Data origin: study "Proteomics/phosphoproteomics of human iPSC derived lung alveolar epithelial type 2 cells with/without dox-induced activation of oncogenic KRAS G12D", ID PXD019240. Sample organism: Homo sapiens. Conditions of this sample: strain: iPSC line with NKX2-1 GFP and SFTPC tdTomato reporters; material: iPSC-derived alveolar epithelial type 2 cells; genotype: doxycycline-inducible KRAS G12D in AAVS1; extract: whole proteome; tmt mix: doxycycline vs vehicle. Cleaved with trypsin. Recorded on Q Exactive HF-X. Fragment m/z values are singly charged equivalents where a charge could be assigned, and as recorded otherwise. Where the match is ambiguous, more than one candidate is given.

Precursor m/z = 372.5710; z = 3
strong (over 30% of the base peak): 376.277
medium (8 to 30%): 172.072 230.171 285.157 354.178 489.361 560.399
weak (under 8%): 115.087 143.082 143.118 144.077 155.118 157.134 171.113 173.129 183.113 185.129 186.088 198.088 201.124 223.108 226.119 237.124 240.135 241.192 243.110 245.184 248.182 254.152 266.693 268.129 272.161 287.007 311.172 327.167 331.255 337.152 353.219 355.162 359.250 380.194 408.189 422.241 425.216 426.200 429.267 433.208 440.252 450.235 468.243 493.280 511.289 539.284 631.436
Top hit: NGLSLAALK[TMT6plex], very high, 99%
Elemental formula: C47[13C]4H91N12[15N]O14
Theoretical neutral mass: 1114.6913 Da
Error: -0.1 ppm
Protein: Histone H1.5 (H1-5, P16401)
Position in protein: 58-66
Marked peaks:
376.277  y1
489.361  y2
230.171  cleaved tag
560.399  y3
354.178  b4-18
285.157  b3
172.072  b2
157.134  int. LA-28
173.129  int. LS-28
201.124  int. LS
631.436  y4
355.162  b4-17
268.129  b3-17
272.161  int. SLA
144.077  a2
359.250  y1-17
185.129  int. LA
254.152  int. SLA-18
468.243  b5-17
245.184  y2^2
143.118  int. GL-28
115.087  int. AA-28
171.113  int. GL
143.082  int. AA
183.113  int. LS-18
539.284  b6-17